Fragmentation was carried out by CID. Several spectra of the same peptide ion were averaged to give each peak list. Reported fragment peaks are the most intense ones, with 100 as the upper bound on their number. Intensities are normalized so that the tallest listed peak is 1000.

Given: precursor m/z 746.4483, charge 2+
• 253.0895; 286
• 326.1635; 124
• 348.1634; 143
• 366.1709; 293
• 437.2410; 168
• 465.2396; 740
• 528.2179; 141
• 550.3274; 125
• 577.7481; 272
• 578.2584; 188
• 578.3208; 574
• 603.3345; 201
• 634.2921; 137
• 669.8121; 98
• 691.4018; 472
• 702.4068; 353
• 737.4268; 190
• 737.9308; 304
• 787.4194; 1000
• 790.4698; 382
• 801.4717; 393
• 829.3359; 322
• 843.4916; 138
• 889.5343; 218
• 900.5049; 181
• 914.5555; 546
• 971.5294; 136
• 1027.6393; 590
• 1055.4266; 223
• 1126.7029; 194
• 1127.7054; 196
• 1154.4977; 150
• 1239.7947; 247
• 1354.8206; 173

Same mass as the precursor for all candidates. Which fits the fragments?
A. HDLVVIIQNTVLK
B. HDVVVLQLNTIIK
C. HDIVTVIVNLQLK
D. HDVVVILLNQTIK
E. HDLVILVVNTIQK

E
The counts of b and y ions that match are 9 for A, 3 for B, 7 for C, 5 for D and 15 for E.

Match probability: 99%
Peak identities:
b_4+ 465.2396
y_9+ 1027.6393
b_5+ 578.3208
y_8+ 914.5555
b_6+ 691.4018
y_7+ 801.4717
b_7+ 790.4698
y_6+ 702.4068
prec-NH3++ 737.9308
b_3+ 366.1709
b_2+ 253.0895
y_11+ 1239.7947
b_8+ 889.5343
y_5+ 603.3345
y_10+ iso1 1127.7054
y_10+ 1126.7029
prec-H2O++ 737.4268
y_12+ 1354.8206
a_4+ 437.2410
b_3-H2O+ 348.1634
a_5+ 550.3274